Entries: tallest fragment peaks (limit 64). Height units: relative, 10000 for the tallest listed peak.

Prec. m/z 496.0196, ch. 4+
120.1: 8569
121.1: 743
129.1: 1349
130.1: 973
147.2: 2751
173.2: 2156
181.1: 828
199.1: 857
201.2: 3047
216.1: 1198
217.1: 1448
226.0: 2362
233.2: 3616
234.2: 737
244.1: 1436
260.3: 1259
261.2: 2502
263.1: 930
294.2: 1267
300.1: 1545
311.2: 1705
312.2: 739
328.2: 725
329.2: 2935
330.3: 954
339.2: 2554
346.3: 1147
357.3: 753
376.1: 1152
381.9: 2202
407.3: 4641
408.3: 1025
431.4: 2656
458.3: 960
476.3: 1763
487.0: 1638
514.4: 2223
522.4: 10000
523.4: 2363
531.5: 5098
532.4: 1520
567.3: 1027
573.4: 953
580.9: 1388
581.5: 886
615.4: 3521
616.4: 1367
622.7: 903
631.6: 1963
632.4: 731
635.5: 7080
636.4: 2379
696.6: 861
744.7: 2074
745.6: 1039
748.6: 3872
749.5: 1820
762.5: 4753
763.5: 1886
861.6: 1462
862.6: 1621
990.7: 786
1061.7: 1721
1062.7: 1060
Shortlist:
* FLSQPFTVAEVFTGKPGR: 0.99
Modifications: none
Molecular formula: C93H141N23O25
Calculated mass: 1980.0469 Da
Precursor mass error: +1.2 ppm
Bond coverage: 12 of 17
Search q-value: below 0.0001
Protein match: ATP synthase subunit beta (ATPB, A0A125YYY5)
Protein positions: 492-509
Observed mass: 1980.049 Da
Assigned peaks: F immonium = 120.1 | a2 = 233.2 | b2 = 261.2 | y3 = 329.2 | y8++ = 431.4 | b4-H2O = 458.3 | b4 = 476.3 | y5 = 514.4 | y10-H2O++ = 522.4 | y10++ = 531.5 | b5 = 573.4 | y11++ = 580.9 | y6 = 615.4 | y6 M+1 = 616.4 | y12++ = 631.6 | y7 = 762.5 | y7 M+1 = 763.5 | y8 = 861.6 | y9 = 990.7 | y10 = 1061.7 | y10 M+1 = 1062.7

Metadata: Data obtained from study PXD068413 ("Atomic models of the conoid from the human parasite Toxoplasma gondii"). organism=Toxoplasma gondii. Cleavage enzyme: trypsin. The instrument in this experiment was Orbitrap Eclipse. Expect fragment mass errors of up to 0.5 m/z.